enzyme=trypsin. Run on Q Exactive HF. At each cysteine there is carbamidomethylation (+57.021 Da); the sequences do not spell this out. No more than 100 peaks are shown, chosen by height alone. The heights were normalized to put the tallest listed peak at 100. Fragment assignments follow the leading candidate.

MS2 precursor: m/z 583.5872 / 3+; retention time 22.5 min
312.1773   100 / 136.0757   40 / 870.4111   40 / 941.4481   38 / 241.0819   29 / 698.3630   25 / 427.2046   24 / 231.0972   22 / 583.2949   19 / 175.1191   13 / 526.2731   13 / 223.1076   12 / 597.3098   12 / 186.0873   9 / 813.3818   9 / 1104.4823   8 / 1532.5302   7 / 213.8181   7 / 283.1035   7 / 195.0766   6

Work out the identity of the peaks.
175.1191 y1+ +R | 312.1773 y2+ +H | 427.2046 y3+ +D | 526.2731 y4+ +V | 597.3098 y5+ +A | 698.3630 y6+ +T | 813.3818 y7+ +D | 870.4111 y8+ +G | 941.4481 y9+ +A | 241.0819 b2-H2O+ | 231.0972 a2+ | 186.0873 int AN | 136.0757 imm(Y)

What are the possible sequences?
EEANNSYAGDTAVDHR (secure)

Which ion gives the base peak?
It is y2+ at m/z 312.1773: the last 2 residues (HR), charge 1+.

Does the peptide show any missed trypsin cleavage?
There are none.

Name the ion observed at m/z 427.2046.
m/z 427.2046 is labelled y3+, which refers to the last 3 residues (DHR), charge 1+.